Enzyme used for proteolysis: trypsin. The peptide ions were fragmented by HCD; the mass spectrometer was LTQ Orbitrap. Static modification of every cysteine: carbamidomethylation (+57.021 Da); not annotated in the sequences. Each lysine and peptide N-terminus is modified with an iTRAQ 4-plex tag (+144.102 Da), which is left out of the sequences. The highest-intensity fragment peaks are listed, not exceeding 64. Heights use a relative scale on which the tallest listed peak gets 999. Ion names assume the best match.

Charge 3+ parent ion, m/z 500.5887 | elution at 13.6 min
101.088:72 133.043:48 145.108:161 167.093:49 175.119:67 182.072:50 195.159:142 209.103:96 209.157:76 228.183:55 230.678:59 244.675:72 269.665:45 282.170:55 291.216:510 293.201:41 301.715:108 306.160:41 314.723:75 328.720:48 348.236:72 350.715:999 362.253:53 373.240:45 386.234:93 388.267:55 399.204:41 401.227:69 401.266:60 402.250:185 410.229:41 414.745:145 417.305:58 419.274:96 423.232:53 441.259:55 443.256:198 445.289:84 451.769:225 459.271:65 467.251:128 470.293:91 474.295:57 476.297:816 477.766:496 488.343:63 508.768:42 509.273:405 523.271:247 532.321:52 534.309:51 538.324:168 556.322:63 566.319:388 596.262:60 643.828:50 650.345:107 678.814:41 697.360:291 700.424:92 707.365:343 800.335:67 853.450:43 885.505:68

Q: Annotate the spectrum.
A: imm(C(cam)) = 133.04, tag ion = 145.11, b1^2+ = 209.16, b2^2+ = 244.68, b3^2+ = 293.20, b4^2+ = 350.72, b5^2+ = 386.23, b6^2+ = 414.75, b1 = 417.31, b7^2+ = 443.26, b2 = 488.34, b8^2+ = 523.27, b4 = 700.42, y8 = 800.34, b7 = 885.51

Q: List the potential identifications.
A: KAPDAGGCLHAD 0.99

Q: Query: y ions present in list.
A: y8.

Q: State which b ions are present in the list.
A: b1, b2, b3, b4, b5, b6, b7 and b8.

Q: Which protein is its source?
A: Fibrinogen beta chain (FGB, P02675), residues 88 to 99.

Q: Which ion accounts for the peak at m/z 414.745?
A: m/z 414.745 corresponds to b6^2+, i.e. the first 6 residues (KAPDAG), charge 2+.